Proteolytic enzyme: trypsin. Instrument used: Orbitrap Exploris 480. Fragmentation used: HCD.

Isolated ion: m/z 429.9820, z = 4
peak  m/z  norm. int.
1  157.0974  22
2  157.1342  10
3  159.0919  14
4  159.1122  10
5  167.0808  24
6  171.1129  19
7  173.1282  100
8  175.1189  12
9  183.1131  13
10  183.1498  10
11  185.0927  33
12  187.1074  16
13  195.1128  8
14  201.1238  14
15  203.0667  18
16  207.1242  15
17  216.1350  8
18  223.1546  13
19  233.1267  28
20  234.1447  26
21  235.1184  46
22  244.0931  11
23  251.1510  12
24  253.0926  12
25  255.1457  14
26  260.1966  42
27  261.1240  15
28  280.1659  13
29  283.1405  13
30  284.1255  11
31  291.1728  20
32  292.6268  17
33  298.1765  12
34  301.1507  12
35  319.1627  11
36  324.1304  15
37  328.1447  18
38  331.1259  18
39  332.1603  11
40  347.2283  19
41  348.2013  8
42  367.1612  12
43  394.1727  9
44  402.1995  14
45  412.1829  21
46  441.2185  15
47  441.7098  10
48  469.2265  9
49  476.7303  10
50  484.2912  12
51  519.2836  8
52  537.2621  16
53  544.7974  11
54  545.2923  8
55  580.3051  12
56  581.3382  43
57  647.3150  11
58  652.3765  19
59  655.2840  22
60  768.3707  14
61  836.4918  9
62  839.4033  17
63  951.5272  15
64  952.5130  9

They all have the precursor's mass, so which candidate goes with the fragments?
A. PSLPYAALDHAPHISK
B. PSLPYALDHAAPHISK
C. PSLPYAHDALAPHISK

C, peptide PSLPYAHDALAPHISK.

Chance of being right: 99%
Marked peaks:
mz,ion
581.3382,y5
185.0927,b2
234.1447,y2
167.0808,b2-H2O
655.2840,int PYAHDA
157.0974,a2
291.1728,y5²⁺
347.2283,y3
652.3765,y6
441.2185,b8²⁺
951.5272,y9
324.1304,int AHD
280.1659,b3-H2O
298.1765,b3
484.2912,y4
580.3051,y11²⁺
332.1603,int PYA
544.7974,y10²⁺
476.7303,b9²⁺
836.4918,y8
216.1350,y2-H2O
348.2013,int PHI